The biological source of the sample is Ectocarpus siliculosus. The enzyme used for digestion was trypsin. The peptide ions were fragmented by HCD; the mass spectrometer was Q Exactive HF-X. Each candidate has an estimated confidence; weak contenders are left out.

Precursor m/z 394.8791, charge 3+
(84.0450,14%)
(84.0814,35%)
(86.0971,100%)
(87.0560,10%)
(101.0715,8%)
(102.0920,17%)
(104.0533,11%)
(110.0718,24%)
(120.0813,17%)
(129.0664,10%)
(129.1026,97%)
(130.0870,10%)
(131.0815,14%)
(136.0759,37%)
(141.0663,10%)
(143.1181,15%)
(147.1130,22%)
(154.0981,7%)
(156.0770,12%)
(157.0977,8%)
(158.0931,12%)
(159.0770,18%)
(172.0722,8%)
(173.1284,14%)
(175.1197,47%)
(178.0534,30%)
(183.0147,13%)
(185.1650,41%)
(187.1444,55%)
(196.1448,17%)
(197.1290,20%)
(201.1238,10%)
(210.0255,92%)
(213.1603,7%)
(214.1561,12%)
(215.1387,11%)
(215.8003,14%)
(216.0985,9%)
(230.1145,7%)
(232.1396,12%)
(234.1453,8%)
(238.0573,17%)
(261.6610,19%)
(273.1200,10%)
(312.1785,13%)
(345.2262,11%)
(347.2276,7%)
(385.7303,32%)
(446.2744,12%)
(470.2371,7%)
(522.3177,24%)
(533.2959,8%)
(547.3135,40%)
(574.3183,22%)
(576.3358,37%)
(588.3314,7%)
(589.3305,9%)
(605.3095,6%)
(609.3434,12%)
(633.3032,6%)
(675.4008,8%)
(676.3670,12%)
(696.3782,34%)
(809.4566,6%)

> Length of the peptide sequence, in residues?
A total of 11 residues.

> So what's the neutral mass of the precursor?
With 1.00728 as the proton mass, (m/z − 1.00728) × 3 = 1181.615 Da.

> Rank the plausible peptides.
TGNTLSSPLHR
How sure: 99%
Other contenders: none

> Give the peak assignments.
y(1): 175.12
y(2): 312.18
y(4): 522.32
y(4)^2: 261.66
y(5): 609.34
y(6): 696.38
y(7): 809.46
b(2): 159.08
b(3): 273.12
y(1)-NH3: 158.09
b(2)-H2O: 141.07
a(2): 131.08
imm L/I: 86.10
imm N: 87.06
imm H: 110.07

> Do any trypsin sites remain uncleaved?
No.